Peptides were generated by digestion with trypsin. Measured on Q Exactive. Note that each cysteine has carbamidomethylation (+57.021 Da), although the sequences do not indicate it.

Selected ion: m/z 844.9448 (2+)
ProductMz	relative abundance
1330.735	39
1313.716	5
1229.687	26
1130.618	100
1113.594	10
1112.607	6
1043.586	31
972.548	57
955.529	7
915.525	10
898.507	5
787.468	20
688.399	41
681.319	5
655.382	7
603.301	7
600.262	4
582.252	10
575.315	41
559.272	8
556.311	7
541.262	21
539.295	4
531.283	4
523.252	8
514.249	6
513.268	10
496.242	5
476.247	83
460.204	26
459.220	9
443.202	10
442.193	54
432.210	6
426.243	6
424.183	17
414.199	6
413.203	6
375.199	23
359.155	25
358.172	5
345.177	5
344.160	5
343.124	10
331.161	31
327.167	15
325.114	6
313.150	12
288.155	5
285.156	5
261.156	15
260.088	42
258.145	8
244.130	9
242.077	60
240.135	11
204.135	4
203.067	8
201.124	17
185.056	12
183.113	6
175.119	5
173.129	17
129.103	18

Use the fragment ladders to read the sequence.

From precursor m/z 844.9448 and charge 2+, the neutral mass comes to 1687.875 Da.

With water plus a proton (19.018) as the starting point, the y ladder from the C-terminus reads:
y2 204.135: +185.117 = maybe G + K; order not shown
y3 261.156: +57.021 = G
y4 375.199: +114.043 = N
y5 476.247: +101.048 = T
y6 575.315: +99.068 = V
y7 688.399: +113.084 = L/I
y8 787.468: +99.069 = V
y9 915.525: +128.057 = Q
y10 972.548: +57.023 = G
y11 1043.586: +71.038 = A
y12 1130.618: +87.032 = S
y13 1229.687: +99.069 = V
y14 1330.735: +101.048 = T
Gap between the last y ion and the whole peptide (MH+): 358.15 = a gap (residues unknown)

Beginning at a proton (1.007), read the b ions from the N-terminus:
b2 203.067: +202.060 = maybe A + M, or D + S; order not shown
b3 260.088: +57.021 = G
b4 359.155: +99.067 = V
b5 460.204: +101.049 = T
b6 559.272: +99.068 = V

So far the sequence reads [gap 202.060]GVTVSAGQVLVTNG[gap 185.117], with masses in place of the unread parts. L = Leu or Ile.

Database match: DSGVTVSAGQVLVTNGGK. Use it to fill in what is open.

DS accounts for the 202.060 gap (calc. 202.059).
GK accounts for the 185.117 gap (calc. 185.116).
The peptide's calculated mass is 1687.874 Da.

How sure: 99%
Fragment annotation: y12 at 1130.618 | y5 at 476.247 | b3-18 at 242.077 | y10 at 972.548 | b5-18 at 442.193 | b3 at 260.088 | y6 at 575.315 | y7 at 688.399 | y14 at 1330.735 | a4 at 331.161 | y11 at 1043.586 | y13 at 1229.687 | b5 at 460.204 | b4 at 359.155 | y4 at 375.199 | b6-18 at 541.262 | y8 at 787.468 | y1-18 at 129.103 | int(VT) at 201.124 | int(VT-28) at 173.129 | y3 at 261.156 | b2-18 at 185.056 | int(GVT-18) at 240.135 | y12-17 at 1113.594 | y9 at 915.525 | y5-17 at 459.220 | y3-17 at 244.130 | int(GVT) at 258.145 | b6 at 559.272 | b2 at 203.067 | y10-17 at 955.529 | int(VT-18) at 183.113 | a5 at 432.210 | y12-18 at 1112.607 | int(TVS) at 288.155 | int(GQV) at 285.156 | y4-17 at 358.172 | y9-17 at 898.507 | int(SGVT) at 345.177 | y14-17 at 1313.716 | y2 at 204.135